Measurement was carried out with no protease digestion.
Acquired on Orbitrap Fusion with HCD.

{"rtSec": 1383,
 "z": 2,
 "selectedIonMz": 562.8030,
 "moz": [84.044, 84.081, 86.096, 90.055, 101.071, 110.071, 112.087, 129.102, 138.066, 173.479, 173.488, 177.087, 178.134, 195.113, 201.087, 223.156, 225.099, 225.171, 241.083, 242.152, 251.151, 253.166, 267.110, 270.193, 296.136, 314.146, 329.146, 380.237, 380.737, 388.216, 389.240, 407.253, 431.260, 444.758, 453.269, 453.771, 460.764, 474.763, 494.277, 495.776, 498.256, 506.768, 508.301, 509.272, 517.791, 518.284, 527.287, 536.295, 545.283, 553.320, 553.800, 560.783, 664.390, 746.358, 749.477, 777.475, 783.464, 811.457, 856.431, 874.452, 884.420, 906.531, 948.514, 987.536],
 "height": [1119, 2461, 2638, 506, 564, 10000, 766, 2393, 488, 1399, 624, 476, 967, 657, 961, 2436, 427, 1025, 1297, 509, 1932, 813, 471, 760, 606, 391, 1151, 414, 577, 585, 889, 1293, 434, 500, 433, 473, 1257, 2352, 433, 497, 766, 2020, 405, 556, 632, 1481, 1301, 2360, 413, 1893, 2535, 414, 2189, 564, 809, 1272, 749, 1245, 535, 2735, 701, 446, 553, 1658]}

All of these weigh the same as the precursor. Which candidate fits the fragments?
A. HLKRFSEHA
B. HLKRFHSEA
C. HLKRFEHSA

Result: C, HLKRFEHSA.

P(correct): 0.99
Explained peaks: 110.071 -> H immonium, 874.452 -> y7+, 86.096 -> L/I immonium, 553.800 -> prec-H2O++, 84.081 -> K-NH3 immonium, 223.156 -> a2+, 474.763 -> b7++, 251.151 -> b2+, 987.536 -> y8+, 811.457 -> b6+, 84.044 -> E-H2O immonium, 112.087 -> R-NH3 immonium, 783.464 -> a6+, 296.136 -> y3-H2O+, 746.358 -> y6+, 509.272 -> b8-H2O++, 948.514 -> b7+, 90.055 -> y1+, 177.087 -> y2+, 267.110 -> EH internal, 494.277 -> y8++, 225.099 -> HS internal, 314.146 -> y3+
Probably co-isolated: RLHEKIQEA [z=2] - 270.193 -> b2+, 407.253 -> b3+, 536.295 -> b4+, 664.390 -> b5+, 777.475 -> b6+